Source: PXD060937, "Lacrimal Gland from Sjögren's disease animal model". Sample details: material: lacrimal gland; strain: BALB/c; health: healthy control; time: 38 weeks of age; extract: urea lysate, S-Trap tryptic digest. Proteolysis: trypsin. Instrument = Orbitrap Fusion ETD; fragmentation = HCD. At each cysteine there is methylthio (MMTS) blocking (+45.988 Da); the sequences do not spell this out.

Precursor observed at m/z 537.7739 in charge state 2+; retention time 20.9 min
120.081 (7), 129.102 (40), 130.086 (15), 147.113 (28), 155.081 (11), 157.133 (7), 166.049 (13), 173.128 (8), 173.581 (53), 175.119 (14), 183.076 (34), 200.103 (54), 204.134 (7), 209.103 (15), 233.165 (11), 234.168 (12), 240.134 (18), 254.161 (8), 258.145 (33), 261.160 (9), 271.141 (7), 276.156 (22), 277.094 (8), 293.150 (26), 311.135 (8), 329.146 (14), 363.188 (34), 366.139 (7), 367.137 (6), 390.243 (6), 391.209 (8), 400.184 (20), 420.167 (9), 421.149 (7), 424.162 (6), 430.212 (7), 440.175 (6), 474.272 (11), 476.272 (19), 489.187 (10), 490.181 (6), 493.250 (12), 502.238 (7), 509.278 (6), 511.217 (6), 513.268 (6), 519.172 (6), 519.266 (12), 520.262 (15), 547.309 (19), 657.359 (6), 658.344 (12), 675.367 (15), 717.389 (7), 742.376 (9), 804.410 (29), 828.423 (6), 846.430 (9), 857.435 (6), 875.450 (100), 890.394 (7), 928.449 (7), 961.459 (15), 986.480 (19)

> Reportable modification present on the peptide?
None.

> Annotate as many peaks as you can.
y(1) = 147.113, y(2) = 276.156, y(3) = 363.188, y(4) = 476.272, y(5) = 547.309, y(6) = 675.367, y(7) = 804.410, y(8) = 875.450, b(2) = 200.103, b(3) = 271.141, b(4) = 400.184, y(1)-H2O = 129.102, y(1)-NH3 = 130.086, y(2)-H2O = 258.145, y(6)-H2O = 657.359, y(6)-NH3 = 658.344, y(8)-H2O = 857.435, y(9)-NH3 = 986.480, y(9)-H2O++ = 493.250, b(2)-NH3 = 183.076, b(5)-NH3 = 511.217, internal-QAE-H2O = 311.135, internal-QAE = 329.146

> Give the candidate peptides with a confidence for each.
1) AQAEQALSEK [0.99]

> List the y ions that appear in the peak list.
y1, y2, y3, y4, y5, y6, y7 and y8.

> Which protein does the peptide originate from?
Melanoma inhibitory activity protein 2 (Mia2, Q91ZV0), residues 848 to 857.

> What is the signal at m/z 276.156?
At m/z 276.156 the ion is y(2), which denotes the last 2 residues (EK), charge 1+.